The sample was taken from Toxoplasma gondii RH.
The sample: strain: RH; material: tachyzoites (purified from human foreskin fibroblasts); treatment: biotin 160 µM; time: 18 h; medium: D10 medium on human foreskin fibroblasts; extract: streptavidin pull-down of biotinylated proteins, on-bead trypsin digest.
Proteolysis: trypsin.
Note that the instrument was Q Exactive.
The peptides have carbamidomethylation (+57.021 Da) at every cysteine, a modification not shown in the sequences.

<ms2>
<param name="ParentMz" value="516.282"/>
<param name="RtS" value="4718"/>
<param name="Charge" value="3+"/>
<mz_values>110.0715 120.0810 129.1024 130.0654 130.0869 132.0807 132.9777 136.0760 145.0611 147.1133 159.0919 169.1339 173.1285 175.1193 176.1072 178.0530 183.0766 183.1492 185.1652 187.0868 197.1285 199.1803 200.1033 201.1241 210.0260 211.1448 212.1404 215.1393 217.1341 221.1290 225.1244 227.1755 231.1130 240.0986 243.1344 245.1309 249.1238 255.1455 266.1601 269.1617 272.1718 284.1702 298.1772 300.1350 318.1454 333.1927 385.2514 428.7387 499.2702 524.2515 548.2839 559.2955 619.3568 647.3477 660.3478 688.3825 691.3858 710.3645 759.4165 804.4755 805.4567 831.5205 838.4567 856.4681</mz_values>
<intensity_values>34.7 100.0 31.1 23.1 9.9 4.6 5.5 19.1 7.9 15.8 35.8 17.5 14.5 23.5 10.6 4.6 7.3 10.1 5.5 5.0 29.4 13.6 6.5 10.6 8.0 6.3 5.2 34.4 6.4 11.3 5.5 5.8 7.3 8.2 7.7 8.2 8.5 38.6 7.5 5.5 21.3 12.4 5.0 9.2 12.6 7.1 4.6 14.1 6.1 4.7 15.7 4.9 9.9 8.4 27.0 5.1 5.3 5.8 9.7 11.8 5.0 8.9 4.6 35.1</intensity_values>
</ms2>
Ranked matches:
* ELFTSLPVTFQHK (0.99)
PTMs: none | Calculated mass: 1545.8191 Da | Intensity explained: 42% | Protein's organism: Toxoplasma gondii | Stretches of unproven order: E1-L2, F3-L6, F10-Q11
Fragment annotation: 110.0715 is imm(H), 120.0810 is imm(F), 129.1024 is y1-H2O, 130.0869 is y1-NH3, 147.1133 is y1, 215.1393 is a2, 225.1244 is b2-H2O, 243.1344 is b2, 266.1601 is y2-H2O, 284.1702 is y2, 298.1772 is internal SLP, 428.7387 is y7++, 559.2955 is y4, 660.3478 is y5, 710.3645 is internal PVTFQH, 759.4165 is y6, 838.4567 is y7-H2O, 856.4681 is y7